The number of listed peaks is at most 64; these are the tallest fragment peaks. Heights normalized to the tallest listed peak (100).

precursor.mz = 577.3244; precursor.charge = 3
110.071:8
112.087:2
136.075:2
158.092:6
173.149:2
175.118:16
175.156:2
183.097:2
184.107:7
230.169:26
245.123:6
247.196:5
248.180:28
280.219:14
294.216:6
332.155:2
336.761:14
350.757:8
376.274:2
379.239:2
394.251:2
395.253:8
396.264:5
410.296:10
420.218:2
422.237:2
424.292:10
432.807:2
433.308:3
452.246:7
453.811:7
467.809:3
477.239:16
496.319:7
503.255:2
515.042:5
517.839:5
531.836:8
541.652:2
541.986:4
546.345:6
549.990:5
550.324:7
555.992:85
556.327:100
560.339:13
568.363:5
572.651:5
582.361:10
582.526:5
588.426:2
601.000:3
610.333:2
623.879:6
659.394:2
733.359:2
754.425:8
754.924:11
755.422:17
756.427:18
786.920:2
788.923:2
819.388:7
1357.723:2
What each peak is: 112.09 = immonium R-NH3; 158.09 = y1-NH3; 175.12 = y1; 230.17 = whole tag; 245.12 = y2-NH3; 294.22 = b1++; 332.16 = y3-NH3; 350.76 = b2++; 420.22 = y4; 424.29 = b3++; 467.81 = b4++; 496.32 = b5++; 503.26 = y5-CH4SO; 531.84 = b6++; 555.99 = precursor-CH4SO+++; 556.33 = precursor-CH4SO+++ iso1; 582.36 = b7++; 819.39 = y9-CH4SO
Putative peptide: (tmt)-K(tmt)LFSGATM(ox)ASSR, very likely
Mods: a TMT 6/10/11-plex tag on the N-terminus, a TMT 6/10/11-plex tag on K1 and oxidation on M8
Matched intensity: 51%
Source protein: Mitochondrial dicarboxylate carrier (Slc25a10, Q9QZD8)
Location: 158-169
Taxon: Mus musculus
Order not fixed by the main ion series: A9-S11

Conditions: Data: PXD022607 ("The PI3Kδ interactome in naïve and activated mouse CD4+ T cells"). The sample was sourced from Mus musculus. Recorded for this sample: material: CD4+ T cell blasts; extract: streptavidin affinity purification; mixed: p110δ-AviTag vs control pull-down, unstimulated vs TCR-stimulated. Digestion enzyme: trypsin. MS2 spectra: HCD, acquired on Q Exactive Plus.